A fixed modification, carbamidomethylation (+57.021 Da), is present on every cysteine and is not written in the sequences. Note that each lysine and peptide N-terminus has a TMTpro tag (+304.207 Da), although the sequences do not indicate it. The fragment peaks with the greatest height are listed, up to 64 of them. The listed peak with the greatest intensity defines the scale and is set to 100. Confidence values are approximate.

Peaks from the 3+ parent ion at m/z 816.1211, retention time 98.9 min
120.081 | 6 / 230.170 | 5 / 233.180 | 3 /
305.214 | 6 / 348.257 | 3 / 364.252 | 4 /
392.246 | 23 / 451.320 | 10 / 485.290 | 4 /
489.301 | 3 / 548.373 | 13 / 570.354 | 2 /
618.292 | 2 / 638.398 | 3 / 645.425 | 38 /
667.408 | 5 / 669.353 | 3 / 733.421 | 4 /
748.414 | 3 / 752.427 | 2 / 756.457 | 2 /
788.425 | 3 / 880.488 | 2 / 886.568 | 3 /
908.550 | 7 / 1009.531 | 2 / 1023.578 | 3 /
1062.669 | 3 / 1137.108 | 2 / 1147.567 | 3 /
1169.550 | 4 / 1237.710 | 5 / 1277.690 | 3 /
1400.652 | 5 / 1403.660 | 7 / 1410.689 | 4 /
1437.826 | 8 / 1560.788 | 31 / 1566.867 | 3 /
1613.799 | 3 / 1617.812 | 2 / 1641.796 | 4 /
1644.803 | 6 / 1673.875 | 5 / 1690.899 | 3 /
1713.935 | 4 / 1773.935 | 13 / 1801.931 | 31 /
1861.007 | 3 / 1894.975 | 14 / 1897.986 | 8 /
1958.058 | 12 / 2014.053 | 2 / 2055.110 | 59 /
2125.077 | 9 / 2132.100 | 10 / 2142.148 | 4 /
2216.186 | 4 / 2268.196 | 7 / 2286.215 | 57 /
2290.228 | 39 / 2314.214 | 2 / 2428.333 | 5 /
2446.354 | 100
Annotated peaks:
120.08  immonium F
305.21  tag ion
364.25  a1
392.25  b1
451.32  y1
489.30  b2
548.37  y2
618.29  int(PPFFE)
645.43  y3
733.42  b4
756.46  y4-NH3
880.49  b5
886.57  y5
1009.53  b6
1023.58  y6
1237.71  y8
1437.83  y10
1560.79  b11
1566.87  y11
1673.88  b12
1713.94  y12
1773.94  a13
1801.93  b13
1861.01  y13
1958.06  y14
2055.11  y15
2446.35  precursor
Leading candidate: SPPFFESLTLDLQPPK plus a sodium ion in place of a proton (+21.982 Da), site not determined [strong]
From protein: Cytoplasmic aconitate hydratase (Aco1, Q63270); Measured neutral mass: 2445.341 Da

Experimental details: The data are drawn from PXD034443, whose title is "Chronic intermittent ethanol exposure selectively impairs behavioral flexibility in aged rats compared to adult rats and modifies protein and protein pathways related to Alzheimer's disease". Biological source: Rattus norvegicus. The sample: material: hippocampus; time: aged (70 weeks old at start); tmt mix: ethanol gavage and water gavage rats; fraction: 12. enzyme=trypsin. The instrument used was Q Exactive HF.